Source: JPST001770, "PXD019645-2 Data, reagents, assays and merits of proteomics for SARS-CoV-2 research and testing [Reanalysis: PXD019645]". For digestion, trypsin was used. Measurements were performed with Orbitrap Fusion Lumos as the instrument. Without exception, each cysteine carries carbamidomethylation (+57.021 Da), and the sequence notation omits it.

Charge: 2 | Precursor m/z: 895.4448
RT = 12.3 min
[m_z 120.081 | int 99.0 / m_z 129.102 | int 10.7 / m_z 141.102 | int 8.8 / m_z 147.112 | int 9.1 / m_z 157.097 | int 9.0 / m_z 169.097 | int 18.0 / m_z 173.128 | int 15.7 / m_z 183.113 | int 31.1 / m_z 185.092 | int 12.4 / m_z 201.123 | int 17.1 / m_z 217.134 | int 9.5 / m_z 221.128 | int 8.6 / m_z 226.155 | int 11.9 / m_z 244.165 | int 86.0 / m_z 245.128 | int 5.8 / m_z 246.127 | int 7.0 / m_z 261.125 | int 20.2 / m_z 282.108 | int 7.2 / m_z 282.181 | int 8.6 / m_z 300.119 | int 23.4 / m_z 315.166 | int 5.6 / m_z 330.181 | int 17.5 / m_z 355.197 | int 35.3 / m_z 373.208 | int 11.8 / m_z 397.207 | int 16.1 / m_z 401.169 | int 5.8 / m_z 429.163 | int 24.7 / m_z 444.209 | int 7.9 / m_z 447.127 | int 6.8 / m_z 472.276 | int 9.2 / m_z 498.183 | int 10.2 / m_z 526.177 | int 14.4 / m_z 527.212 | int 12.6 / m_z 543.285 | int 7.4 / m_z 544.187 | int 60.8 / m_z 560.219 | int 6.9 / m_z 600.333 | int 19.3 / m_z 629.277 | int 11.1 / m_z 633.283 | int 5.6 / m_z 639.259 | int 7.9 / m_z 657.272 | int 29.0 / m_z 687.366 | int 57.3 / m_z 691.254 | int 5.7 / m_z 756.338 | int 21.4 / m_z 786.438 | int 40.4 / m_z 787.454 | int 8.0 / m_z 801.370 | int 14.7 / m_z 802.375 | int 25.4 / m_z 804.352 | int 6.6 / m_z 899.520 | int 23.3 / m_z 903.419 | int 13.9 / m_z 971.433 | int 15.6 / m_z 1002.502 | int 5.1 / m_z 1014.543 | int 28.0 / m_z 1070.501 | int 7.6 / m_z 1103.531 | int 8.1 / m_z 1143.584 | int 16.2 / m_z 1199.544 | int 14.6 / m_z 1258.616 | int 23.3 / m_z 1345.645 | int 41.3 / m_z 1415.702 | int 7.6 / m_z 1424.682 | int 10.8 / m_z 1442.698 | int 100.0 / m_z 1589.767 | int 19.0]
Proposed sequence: VTFPSDEDIVSGAVEPK (0.99)
Error: -1.7 ppm
Share of listed intensity explained: 75%
Bonds covered: 14 of 16
Observed mass: 1788.875 Da
Stretches of unproven order: V1-T2, G12-A13
Assigned peaks: y1 147.112, y2 244.165, y3 373.208, y4 472.276, y6 600.333, y7 687.366, y8 786.438, y9 899.520, y10 1014.543, y11 1143.584, y12 1258.616, y13 1345.645, y14 1442.698, y15 1589.767, b2 201.123, b10 1103.531, y1-H2O 129.102, y2-H2O 226.155, y3-H2O 355.197, y14-H2O 1424.682, b2-H2O 183.113, b3-H2O 330.181, a2 173.128, int PS-CO 157.097, int PS 185.092, int FP-CO 217.134, int FP 245.128, int PSD-H2O 282.108, int PSD 300.119, int VSGA 315.166, int AVEP 397.207, int PSDE 429.163, int PSDED 544.187, int PSDEDI 657.272, immonium F 120.081